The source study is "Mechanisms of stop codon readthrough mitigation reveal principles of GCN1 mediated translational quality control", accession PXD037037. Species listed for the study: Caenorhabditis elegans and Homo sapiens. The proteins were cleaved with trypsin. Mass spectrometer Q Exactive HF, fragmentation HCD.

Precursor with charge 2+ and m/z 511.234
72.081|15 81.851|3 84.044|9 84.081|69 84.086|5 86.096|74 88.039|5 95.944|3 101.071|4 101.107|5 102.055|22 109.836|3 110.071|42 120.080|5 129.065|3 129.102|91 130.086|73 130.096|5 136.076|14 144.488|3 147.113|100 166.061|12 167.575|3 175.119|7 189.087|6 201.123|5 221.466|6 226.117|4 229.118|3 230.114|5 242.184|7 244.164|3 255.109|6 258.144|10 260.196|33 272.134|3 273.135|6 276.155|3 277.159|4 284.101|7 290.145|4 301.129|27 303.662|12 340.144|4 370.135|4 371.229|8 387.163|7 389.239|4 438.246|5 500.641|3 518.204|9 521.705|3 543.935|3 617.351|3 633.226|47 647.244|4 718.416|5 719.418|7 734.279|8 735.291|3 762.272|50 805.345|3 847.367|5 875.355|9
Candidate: DRDMDELK (0.99)
Modifications: none | Formula: C40H68N12O17S | Explained intensity: 70% | Cleavages seen: 6 of 7 | Neutral mass: 1020.453 Da | Residues whose order the peaks leave open: D1-R2
What each peak is: 147.113 [y1], 260.196 [y2], 389.239 [y3], 272.134 [b2], 387.163 [b3], 518.204 [b4], 633.226 [b5], 762.272 [b6], 875.355 [b7], 129.102 [y1-H2O], 130.086 [y1-NH3], 242.184 [y2-H2O], 371.229 [y3-H2O], 255.109 [b2-NH3], 370.135 [b3-NH3], 88.039 [a1], 734.279 [a6], 84.044 [imm E-H2O], 84.081 [imm K-NH3], 86.096 [imm L/I], 101.107 [imm K], 102.055 [imm E]